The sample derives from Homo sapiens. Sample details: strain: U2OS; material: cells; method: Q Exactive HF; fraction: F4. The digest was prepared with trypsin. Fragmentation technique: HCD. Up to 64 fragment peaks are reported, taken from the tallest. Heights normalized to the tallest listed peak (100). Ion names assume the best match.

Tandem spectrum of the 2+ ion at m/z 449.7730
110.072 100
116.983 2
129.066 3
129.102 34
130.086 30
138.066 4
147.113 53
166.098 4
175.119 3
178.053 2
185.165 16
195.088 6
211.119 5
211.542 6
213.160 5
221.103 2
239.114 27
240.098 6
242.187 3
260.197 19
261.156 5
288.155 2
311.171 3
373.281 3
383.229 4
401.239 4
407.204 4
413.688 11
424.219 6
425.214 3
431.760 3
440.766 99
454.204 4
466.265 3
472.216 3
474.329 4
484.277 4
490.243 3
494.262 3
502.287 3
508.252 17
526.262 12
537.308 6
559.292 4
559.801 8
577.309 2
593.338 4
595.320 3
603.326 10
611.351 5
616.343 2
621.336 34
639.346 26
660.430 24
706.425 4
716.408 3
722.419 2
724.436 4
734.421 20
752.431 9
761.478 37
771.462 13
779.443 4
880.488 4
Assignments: 147.113 y1, 260.197 y2, 373.281 y3, 474.329 y4, 660.430 y6, 761.478 y7, 239.114 b2, 425.214 b4, 526.262 b5, 639.346 b6, 752.431 b7, 129.102 y1-H2O, 130.086 y1-NH3, 242.187 y2-H2O, 221.103 b2-H2O, 407.204 b4-H2O, 508.252 b5-H2O, 621.336 b6-H2O, 311.171 b6-H2O 2+, 734.421 b7-H2O, 211.119 a2, 611.351 a6, 724.436 a7, 440.766 p-H2O 2+, 288.155 int(TSV), 401.239 int(SVTL), 110.072 immonium H
Interpretation: HTSVTLLK - 0.99
Mods: none | Elemental formula: C40H71N11O12 | Error: +3.4 ppm | Intensity explained: 77% | Bonds covered: 6 of 7 | Source protein: Intermembrane lipid transfer protein VPS13B (VPS13B, Q7Z7G8) | Order not shown by the fragments: S3-V4